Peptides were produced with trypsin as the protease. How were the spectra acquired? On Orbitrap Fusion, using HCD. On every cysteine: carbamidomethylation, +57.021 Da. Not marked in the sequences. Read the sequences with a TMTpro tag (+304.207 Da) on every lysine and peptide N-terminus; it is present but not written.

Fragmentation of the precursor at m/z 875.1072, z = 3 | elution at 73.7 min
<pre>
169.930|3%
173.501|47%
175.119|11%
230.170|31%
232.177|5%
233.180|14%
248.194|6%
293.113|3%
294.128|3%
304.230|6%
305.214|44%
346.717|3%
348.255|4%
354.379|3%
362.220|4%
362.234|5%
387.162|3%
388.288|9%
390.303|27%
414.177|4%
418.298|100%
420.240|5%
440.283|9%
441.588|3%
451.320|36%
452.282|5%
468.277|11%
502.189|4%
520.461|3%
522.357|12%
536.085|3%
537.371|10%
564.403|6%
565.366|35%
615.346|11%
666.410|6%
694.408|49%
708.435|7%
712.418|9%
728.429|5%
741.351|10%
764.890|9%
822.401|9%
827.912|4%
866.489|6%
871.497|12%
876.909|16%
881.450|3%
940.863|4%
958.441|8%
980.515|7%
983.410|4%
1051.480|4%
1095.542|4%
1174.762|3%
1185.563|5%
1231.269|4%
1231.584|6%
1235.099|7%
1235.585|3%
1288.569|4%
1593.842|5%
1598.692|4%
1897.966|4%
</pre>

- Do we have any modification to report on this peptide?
  Negative.

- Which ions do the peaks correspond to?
  451.320: y1, 522.357: y2, 708.435: y3, 871.497: y4, 764.890: y10^2, 822.401: y11^2, 468.277: b1, 615.346: b2, 728.429: b3, 980.515: b5, 1095.542: b6, 741.351: b9^2, 876.909: b12^2, 958.441: b13^2, 1051.480: b14^2, 440.283: a1, 387.162: DDR internal, 502.189: DDRD internal, 305.214: intact tag

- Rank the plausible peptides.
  {"YFLHDDRDDGVDYWAK": "99%"}

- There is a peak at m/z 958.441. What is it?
  m/z 958.441 = b13^2; the first 13 residues (YFLHDDRDDGVDY), charge 2+.